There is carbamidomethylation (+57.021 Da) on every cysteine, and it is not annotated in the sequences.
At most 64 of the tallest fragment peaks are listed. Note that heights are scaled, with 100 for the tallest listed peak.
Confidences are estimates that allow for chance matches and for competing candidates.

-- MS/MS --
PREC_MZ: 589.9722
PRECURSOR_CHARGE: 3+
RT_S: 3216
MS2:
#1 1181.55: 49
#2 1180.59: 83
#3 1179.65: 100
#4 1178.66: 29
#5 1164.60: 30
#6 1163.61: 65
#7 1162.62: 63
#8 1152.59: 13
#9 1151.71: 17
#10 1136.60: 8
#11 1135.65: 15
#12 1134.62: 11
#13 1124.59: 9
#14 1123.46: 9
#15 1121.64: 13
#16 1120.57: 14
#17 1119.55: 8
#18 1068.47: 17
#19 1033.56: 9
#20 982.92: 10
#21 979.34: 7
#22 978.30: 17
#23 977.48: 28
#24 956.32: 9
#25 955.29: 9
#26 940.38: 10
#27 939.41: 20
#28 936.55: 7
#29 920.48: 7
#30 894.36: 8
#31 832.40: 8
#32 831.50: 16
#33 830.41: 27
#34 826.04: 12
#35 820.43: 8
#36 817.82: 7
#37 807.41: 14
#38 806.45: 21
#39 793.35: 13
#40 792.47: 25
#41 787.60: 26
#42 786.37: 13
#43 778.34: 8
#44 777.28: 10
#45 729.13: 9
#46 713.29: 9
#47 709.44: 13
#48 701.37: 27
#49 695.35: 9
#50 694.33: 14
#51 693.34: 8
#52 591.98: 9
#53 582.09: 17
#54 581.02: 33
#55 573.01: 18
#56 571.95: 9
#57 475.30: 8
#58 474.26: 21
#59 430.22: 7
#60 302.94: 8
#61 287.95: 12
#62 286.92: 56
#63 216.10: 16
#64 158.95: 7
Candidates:
* TILENIEFLPNHDGR 0.99
Modifications: none | Chemical formula: C78H122N22O25 | Error: -0.2 ppm | Matched intensity: 18% | Cleavages seen: 8 of 14 | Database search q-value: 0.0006 | Taxon: Saccharomyces cerevisiae | Measured neutral mass: 1766.895 Da | Residues whose order the peaks leave open: N5-I6, L9-D13
Ion assignments: 158.95 z1 | 216.10 z2 | 474.26 c4 | 701.37 c6 | 713.29 z12++ | 777.28 y13++ or c13++ | 792.47 z7 | 826.04 z14++ | 830.41 c7 | 939.41 z8 | 977.48 c8 | 1068.47 z9

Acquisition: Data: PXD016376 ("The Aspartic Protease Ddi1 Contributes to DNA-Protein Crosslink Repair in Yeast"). The sample analysed here came from Saccharomyces cerevisiae. Experimental condition: material: chromatin fraction. Digestion protease: trypsin. Instrument: Orbitrap Fusion (fragmentation by EThcD). The fragment scans are low resolution (about ±0.5 m/z).